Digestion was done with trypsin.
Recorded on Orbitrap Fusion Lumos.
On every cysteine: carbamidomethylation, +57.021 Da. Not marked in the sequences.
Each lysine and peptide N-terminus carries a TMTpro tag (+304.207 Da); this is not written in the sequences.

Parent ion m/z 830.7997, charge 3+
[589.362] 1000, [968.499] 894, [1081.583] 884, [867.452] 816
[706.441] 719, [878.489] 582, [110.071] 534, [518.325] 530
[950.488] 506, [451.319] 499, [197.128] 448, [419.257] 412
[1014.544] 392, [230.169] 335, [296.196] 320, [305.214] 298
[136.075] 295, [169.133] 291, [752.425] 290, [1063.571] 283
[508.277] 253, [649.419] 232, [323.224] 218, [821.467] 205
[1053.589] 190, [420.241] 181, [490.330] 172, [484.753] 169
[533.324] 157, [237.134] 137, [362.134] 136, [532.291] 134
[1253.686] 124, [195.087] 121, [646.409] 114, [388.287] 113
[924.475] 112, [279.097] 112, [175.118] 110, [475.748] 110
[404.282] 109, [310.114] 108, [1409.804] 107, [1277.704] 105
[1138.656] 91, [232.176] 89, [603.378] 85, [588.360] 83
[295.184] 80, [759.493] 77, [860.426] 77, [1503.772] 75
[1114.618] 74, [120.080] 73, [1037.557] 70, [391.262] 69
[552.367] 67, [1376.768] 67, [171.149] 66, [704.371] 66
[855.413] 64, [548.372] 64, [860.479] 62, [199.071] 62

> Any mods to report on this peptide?
Yes. On the peptide: deamidation on N14.

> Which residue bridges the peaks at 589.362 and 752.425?
The difference is 163.063, which corresponds to tyrosine (Y), residue mass 163.063.

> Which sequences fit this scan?
1. NVAYDTLPVVVHGN[+0.9840]GPTK | 99%

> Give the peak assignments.
- y1, 451.319
- y2, 552.367
- y3, 649.419
- y4, 706.441
- y5, 821.467
- y6, 878.489
- y7^2+, 508.277
- y8, 1114.618
- y11, 1409.804
- b1, 419.257
- b2, 518.325
- b3, 589.362
- b4, 752.425
- b5, 867.452
- b6, 968.499
- b7, 1081.583
- b9, 1277.704
- b10, 1376.768
- y6-H2O, 860.479
- b6-H2O, 950.488
- b7-H2O, 1063.571
- a1, 391.262
- a2, 490.330
- a7, 1053.589
- PV-CO internal, 169.133
- HG internal, 195.087
- PV internal, 197.128
- VH internal, 237.134
- YD internal, 279.097
- PVV internal, 296.196
- HGN[+0.9840] internal, 310.114
- immonium H, 110.071
- immonium Y, 136.075
- cleaved tag, 305.214